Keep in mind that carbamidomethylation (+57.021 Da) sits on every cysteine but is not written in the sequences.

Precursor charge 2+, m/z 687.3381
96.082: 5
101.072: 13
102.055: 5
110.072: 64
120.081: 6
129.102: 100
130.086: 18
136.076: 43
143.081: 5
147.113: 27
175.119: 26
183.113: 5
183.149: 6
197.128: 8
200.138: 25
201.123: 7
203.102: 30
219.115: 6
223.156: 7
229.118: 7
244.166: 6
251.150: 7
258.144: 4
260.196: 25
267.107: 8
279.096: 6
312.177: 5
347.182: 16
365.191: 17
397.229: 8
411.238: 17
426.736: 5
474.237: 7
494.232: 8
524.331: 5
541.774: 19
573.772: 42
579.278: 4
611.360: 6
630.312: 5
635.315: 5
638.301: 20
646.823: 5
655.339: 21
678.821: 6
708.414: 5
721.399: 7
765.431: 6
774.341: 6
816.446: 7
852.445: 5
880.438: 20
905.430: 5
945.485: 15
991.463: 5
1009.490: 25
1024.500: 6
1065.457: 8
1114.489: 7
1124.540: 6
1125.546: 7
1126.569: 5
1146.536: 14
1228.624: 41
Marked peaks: 147.113 = y1 +K; 260.196 = y2 +L; 579.278 = y5 +GM[+15.9949]D; 880.438 = y8 +STL; 1009.490 = y9 +E; 1146.536 = y10 +H; 573.772 = y10²⁺; 630.312 = y11²⁺ +L; 365.191 = b3 +NLH; 494.232 = b4 +E; 1114.489 = b10; 129.102 = y1-H2O; 130.086 = y1-NH3; 816.446 = y8-CH4SO; 945.485 = y9-CH4SO; 991.463 = y9-H2O; 541.774 = y10-CH4SO²⁺; 347.182 = b3-H2O; 200.138 = a2; 655.339 = prec-CH4SO²⁺; 678.821 = prec-NH3²⁺; 102.055 = E immonium; 110.072 = H immonium
Candidates, best first:
1) NLHESTLGM[+15.9949]DLK	secure, 99%
PTMs: oxidation on M9 | Formula: C57H96N16O21S | Monoisotopic mass: 1372.6657 Da | Explained intensity: 56% | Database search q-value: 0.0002 | From protein: 60S ribosomal protein L29 (100115975, A0A7M7G7N2) | Residues: 27-38 | Precursor neutral mass: 1372.662 Da | Order not shown by the fragments: S5-L7, G8-D10

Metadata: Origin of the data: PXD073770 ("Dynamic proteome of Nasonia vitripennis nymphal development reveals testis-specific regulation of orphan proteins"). The sample originates from Nasonia vitripennis. enzyme=trypsin. Instrument = Q Exactive HF.